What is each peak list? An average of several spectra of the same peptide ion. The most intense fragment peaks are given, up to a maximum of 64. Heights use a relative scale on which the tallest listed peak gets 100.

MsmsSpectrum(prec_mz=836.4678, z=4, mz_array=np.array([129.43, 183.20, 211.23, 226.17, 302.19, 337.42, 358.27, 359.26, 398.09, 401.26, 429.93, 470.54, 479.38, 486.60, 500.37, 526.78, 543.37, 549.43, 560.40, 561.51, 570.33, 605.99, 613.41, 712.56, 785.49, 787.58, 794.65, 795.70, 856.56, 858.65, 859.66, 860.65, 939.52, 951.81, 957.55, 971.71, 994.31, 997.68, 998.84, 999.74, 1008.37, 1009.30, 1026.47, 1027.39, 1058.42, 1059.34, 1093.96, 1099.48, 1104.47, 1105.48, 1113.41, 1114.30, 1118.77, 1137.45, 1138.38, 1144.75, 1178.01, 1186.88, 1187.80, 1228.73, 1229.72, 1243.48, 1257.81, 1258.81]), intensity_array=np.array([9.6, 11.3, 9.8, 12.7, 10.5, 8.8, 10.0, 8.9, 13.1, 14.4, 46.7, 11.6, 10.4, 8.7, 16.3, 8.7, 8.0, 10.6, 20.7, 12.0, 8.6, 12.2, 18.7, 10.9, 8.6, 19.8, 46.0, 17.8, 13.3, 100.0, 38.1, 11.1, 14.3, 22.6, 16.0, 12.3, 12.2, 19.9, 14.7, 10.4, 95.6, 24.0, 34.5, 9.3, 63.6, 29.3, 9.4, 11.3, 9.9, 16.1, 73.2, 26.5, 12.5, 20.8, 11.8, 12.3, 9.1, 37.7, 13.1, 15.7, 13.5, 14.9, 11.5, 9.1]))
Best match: KSESQPQATLSAPPRPPELPLFLPGM(+15.99)VVLVK
Match probability: 99%
Modifications: oxidation on M26
Molecular formula: C153H252N38O43S
Monoisotopic mass: 3341.8421 Da
Matched intensity: 53%
Annotated peaks: 429.93 -> y8++ | 479.38 -> b9++ | 486.60 -> y9++ | 543.37 -> b5-NH3 | 560.40 -> b5 | 785.49 -> b7 | 856.56 -> b8 | 858.65 -> y8 | 859.66 -> y8 13C | 939.52 -> b9-H2O | 951.81 -> b18++ | 957.55 -> b9 | 971.71 -> y9 | 1008.37 -> b19++ | 1058.42 -> y19++ | 1093.96 -> y20++ | 1113.41 -> b21++ | 1118.77 -> y10 | 1137.45 -> y21++ | 1186.88 -> b22++ | 1228.73 -> b12 | 1229.72 -> b12 13C | 1243.48 -> b23++

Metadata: In terms of species, the sample is from Zea mays. Fragmentation was done with HCD. Fragment masses are of low resolution, good to about 0.5 m/z.